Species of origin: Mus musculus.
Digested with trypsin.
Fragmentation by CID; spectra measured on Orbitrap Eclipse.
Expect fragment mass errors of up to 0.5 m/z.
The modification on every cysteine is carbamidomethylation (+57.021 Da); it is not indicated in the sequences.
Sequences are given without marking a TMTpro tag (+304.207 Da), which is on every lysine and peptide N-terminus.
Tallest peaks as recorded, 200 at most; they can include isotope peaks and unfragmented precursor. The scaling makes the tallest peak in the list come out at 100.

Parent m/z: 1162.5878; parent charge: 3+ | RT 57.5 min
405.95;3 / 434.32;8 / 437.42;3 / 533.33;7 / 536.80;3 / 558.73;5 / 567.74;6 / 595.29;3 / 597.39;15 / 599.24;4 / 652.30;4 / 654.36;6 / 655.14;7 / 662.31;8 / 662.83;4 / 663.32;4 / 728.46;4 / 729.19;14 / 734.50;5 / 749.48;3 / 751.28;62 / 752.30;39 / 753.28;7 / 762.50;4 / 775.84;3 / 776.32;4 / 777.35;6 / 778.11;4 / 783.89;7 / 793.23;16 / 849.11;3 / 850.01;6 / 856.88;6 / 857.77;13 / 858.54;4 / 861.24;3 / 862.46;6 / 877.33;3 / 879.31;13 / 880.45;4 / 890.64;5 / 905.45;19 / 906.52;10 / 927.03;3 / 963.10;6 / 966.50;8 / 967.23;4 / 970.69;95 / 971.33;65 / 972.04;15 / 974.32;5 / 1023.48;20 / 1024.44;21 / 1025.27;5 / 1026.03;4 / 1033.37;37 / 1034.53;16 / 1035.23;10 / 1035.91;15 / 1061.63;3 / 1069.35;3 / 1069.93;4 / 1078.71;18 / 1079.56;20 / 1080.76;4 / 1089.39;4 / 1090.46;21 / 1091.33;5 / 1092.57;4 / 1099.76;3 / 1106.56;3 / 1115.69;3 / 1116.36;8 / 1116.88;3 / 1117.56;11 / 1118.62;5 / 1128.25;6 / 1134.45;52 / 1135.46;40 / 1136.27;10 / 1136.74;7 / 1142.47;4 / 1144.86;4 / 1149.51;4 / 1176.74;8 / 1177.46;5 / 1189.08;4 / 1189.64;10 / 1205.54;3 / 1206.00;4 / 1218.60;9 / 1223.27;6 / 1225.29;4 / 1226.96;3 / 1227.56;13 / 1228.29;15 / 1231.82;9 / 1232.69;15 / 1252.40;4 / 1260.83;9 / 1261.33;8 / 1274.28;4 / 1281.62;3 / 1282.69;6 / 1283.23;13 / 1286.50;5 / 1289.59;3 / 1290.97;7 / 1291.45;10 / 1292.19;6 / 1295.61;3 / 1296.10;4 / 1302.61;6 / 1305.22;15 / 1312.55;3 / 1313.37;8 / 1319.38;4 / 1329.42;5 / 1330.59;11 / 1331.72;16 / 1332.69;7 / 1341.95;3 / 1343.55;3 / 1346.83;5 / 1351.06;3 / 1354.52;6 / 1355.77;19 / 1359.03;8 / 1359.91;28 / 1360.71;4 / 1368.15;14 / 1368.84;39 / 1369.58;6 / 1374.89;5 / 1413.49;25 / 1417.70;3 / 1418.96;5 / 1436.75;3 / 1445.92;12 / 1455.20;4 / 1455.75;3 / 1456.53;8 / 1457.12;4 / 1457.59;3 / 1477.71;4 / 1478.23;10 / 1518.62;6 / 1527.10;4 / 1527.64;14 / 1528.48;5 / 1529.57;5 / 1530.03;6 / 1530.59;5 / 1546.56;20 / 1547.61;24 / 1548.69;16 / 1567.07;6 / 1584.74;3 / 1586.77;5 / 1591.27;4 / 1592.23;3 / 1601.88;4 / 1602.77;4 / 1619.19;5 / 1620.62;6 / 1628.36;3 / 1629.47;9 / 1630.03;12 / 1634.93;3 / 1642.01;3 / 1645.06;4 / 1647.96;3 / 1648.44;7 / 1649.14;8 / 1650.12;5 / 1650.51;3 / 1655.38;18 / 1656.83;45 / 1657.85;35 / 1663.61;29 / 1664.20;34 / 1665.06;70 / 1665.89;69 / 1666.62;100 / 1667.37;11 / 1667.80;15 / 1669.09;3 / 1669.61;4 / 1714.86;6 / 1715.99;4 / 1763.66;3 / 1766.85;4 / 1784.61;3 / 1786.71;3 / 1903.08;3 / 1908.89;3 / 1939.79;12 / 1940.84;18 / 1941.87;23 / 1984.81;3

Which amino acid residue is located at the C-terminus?
R, arginine.

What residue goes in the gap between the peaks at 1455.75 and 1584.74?
The peaks are 128.99 apart, matching glutamate (E) with residue mass 129.04.

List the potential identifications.
EVENEQTPVSEPEEEKGSQPGPPVER
Confidence in the match: secure
Alternatives: none

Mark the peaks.
b3+ at 662.31; y7+ at 751.28; y7+ M+1 at 752.30; b4+ at 776.32; y13++ at 857.77; y8+ at 879.31; y8+ M+1 at 880.45; b5+ at 905.45; b5+ M+1 at 906.52; y15++ at 970.69; y10+ at 1023.48; b6+ at 1033.37; b6+ M+1 at 1034.53; y16++ at 1035.23; y17++ at 1078.71; b7-H2O+ at 1116.36; b7+ at 1134.45; b7+ M+1 at 1135.46; y20++ at 1227.56; b17++ at 1260.83; y21++ at 1291.45; b9-H2O+ at 1312.55; b9+ at 1330.59; y22++ at 1355.77; b19++ at 1368.15; b10+ at 1417.70; y11+ at 1455.75; b11+ at 1546.56; y12+ at 1584.74; y15+ at 1939.79; y15+ M+1 at 1940.84

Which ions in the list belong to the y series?
y7, y8, y10, y11, y12, y13, y15, y16, y17, y20, y21 and y22.

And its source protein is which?
Band 4.1-like protein 2 (Epb41l2, O70318), residues 29 to 54.

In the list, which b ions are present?
b3, b4, b5, b6, b7, b9, b10, b11, b17 and b19.

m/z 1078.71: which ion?
That's y17++ at m/z 1078.71, in other words the last 17 residues (SEPEEEKGSQPGPPVER), charge 2+.